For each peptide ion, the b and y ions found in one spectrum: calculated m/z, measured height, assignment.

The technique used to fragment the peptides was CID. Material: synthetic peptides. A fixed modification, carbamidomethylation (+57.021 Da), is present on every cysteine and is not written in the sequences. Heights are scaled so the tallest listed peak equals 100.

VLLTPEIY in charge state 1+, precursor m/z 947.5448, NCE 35
295.165 [3] [y2]
326.244 [1] [b3]
427.292 [5] [b4]
521.261 [100] [y4]
524.344 [2] [b5]
622.308 [19] [y5]
653.387 [22] [b6]
735.392 [7] [y6]
766.471 [63] [b7]

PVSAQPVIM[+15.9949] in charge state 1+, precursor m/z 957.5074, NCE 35
279.137 [5] [y2]
355.198 [3] [b4]
378.206 [1] [y3]
475.258 [100] [y4]
483.256 [45] [b5]
580.309 [4] [b6]
603.317 [7] [y5]
674.354 [3] [y6]
679.377 [31] [b7]
761.386 [6] [y7]
792.461 [87] [b8]

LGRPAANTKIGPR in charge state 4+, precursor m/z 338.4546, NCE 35
221.642 [1] [y4^2]
283.674 [2] [b6^2]
327.214 [1] [b3]
329.193 [3] [y3]
393.235 [3] [y7^2]
394.235 [4] [y11^3]
413.242 [100] [y12^3]
428.754 [1] [y8^2]
442.277 [6] [y4]
455.267 [2] [b9^2]

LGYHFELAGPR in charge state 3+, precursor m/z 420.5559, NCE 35
171.113 [3] [b2]
200.619 [4] [y4^2]
257.161 [4] [y5^2]
272.172 [6] [y2]
329.193 [36] [y3]
374.177 [12] [b6^2]
395.216 [4] [y7^2]
400.230 [37] [y4]
430.719 [8] [b7^2]
463.746 [5] [y8^2]
466.237 [12] [b8^2]
471.235 [3] [b4]
494.748 [3] [b9^2]
513.314 [11] [y5]
545.277 [22] [y9^2]
573.788 [100] [y10^2]
642.357 [2] [y6]
747.346 [12] [b6]
789.425 [2] [y7]
860.430 [5] [b7]

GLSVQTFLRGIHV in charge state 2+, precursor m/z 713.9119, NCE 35
255.145 [17] [y2]
258.145 [6] [b3]
357.213 [6] [b4]
368.229 [4] [y3]
425.251 [17] [y4]
471.780 [3] [y8^2]
485.272 [9] [b5]
501.790 [4] [b9^2]
530.301 [3] [b10^2]
535.809 [10] [y9^2]
581.352 [22] [y5]
585.343 [14] [y10^2]
586.320 [8] [b6]
586.843 [5] [b11^2]
628.859 [5] [y11^2]
655.372 [100] [b12^2]
685.401 [31] [y12^2]
694.436 [14] [y6]
733.388 [3] [b7]
841.504 [12] [y7]
846.472 [4] [b8]
942.552 [23] [y8]
1002.573 [21] [b9]
1059.595 [4] [b10]
1070.611 [21] [y9]
1169.679 [3] [y10]
1172.679 [73] [b11]

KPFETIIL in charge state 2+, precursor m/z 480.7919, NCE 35
226.155 [3] [b2]
245.186 [23] [y2]
358.270 [1] [y3]
358.703 [4] [b6^2]
373.223 [1] [b3]
415.245 [48] [b7^2]
459.318 [4] [y4]
502.266 [4] [b4]
588.360 [2] [y5]
603.314 [2] [b5]
716.398 [70] [b6]
735.429 [2] [y6]
829.482 [100] [b7]